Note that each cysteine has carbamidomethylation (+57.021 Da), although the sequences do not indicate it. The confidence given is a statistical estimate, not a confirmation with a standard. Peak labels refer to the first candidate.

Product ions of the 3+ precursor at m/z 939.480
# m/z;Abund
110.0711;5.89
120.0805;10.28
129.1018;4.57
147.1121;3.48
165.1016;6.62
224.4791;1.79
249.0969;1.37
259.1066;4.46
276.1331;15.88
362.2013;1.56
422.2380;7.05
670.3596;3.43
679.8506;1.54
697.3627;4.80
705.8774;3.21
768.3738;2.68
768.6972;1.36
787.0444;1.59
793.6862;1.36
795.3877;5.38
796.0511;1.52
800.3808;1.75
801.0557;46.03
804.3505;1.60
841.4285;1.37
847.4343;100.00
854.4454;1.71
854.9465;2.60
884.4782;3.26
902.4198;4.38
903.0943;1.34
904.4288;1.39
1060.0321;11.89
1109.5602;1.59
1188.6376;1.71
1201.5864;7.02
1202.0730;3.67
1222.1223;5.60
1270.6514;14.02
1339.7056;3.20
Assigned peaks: {"120.0805": "immonium F", "259.1066": "b2-NH3", "276.1331": "b2", "422.2380": "int(PPQV)", "670.3596": "y12^2+", "697.3627": "b6", "705.8774": "y13^2+", "847.4343": "y24^3+", "854.4454": "y16^2+", "854.9465": "y16^2+ iso1", "884.4782": "y8", "1060.0321": "y20^2+", "1109.5602": "y21^2+", "1222.1223": "y23^2+", "1270.6514": "y24^2+", "1339.7056": "y12"}
Potential peptides:
1) FQPPQVPDQAPAEAPTEKTEVSPVPR selected as M+1 (confidence 90%)
Chemical formula: C125H195N33O41; Calculated mass: 2814.4188 Da; Intensity explained: 63%; Protein match: Ribosomal RNA-processing protein 8 (RRP8, O43159); Protein positions: 202-227; Organism: Homo sapiens; Measured neutral mass: 2815.418 Da (M+1 peak)

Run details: Source organism: Homo sapiens. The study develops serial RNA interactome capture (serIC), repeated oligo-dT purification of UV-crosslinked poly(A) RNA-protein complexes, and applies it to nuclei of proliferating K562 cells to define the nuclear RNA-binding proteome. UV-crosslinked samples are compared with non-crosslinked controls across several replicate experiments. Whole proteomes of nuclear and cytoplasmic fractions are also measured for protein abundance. Recorded for this sample: strain: K562; material: nuclei; treatment: UV crosslinking; dose: 0.4 J/cm2 UVC; extract: serial poly(A) RNA interactome capture; method: nanoLC-MS/MS Q Exactive Plus, data-dependent; fraction: strong anion exchange pH 11. Digestion: trypsin. Fragmentation mode: HCD.